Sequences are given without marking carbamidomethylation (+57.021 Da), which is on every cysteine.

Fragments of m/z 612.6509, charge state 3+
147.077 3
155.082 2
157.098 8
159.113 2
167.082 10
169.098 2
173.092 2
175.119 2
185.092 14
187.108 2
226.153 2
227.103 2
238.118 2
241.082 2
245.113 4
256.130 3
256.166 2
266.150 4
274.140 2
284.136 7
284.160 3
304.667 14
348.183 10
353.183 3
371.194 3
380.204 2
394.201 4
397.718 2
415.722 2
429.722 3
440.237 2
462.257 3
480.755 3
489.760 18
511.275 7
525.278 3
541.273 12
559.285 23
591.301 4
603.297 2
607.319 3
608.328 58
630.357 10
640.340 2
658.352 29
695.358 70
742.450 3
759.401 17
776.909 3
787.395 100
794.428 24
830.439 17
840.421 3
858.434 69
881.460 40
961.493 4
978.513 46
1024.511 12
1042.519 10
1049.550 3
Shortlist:
* REVSSVEAPSVSPARHQ - 99%
Modifications: none | Precursor error: +1.3 ppm | Explained intensity: 96% | Taxon: Mus musculus | Order taken from the database: E2-S5
Annotated peaks: b7 787.395, y6 695.358, b8 858.434, y5 608.328, y9 978.513, y8 881.460, b6 658.352, y7 794.428, b5 559.285, y9++ 489.760, a7 759.401, a8 830.439, int. PS 185.092, y5++ 304.667, b10-H2O 1024.511, b5-H2O 541.273, b10 1042.519, a6 630.357, int. PS-H2O 167.082, y6++ 348.183, int. PS-CO 157.098, y2 284.136, y4 511.275, int. PSV-H2O 266.150, y5-NH3 591.301, y9-NH3 961.493, b7++ 394.201, y9-H2O++ 480.755, int. PSV 284.160, int. APS 256.130, y10++ 525.278, b15++ 776.909, b8++ 429.722, y16++ 840.421, int. PSVS 371.194, y1 147.077, y10 1049.550, int. PARH 462.257, b6-H2O 640.340, int. VSS 274.140, y3 440.237, int. APS-H2O 238.118, y7++ 397.718, int. AP 169.098, int. VS 187.108, int. VS-CO 159.113

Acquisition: Protease digestion: not performed. Instrument: Q Exactive.